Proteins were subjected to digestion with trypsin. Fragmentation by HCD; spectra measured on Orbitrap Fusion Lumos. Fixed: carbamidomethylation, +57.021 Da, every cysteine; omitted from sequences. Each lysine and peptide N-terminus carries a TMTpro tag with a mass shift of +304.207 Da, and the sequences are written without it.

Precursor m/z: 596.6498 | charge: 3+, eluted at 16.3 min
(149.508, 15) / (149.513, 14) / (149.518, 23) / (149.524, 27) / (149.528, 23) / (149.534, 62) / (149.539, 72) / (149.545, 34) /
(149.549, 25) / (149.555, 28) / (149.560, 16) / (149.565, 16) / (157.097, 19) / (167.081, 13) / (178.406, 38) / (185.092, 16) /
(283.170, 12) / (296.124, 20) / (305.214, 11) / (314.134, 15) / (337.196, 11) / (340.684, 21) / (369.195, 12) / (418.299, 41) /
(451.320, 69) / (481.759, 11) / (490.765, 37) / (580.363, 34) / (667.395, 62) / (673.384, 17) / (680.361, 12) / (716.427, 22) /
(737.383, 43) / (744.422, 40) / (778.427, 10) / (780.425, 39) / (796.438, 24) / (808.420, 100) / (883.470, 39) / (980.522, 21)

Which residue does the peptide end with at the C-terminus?
The residue is lysine (K).

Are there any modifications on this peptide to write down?
Yes, specifically oxidation on M2.

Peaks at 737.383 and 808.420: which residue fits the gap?
Measured gap 71.037 versus residue mass 71.037: a match to alanine (A).

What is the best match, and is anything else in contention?
LM[Oxidation]DGAPSESEK - 0.99

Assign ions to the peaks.
ion	m/z
internal PS-CO	157.097
internal PS-H2O	167.081
internal PS	185.092
internal PSE-H2O	296.124
whole tag	305.214
internal PSE	314.134
b(1)	418.299
y(1)	451.320
y(6)-H2O^2	481.759
y(6)^2	490.765
y(2)	580.363
y(3)	667.395
b(4)-CH4SO	673.384
b(3)	680.361
b(4)	737.383
b(5)-CH4SO	744.422
y(4)-H2O	778.427
a(5)	780.425
y(4)	796.438
b(5)	808.420
y(5)	883.470
y(6)	980.522

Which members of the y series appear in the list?
y1, y2, y3, y4, y5 and y6.

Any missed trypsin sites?
The peptide contains none.

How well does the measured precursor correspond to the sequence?
The deviation from the calculated m/z of 596.6495 is +0.4 ppm.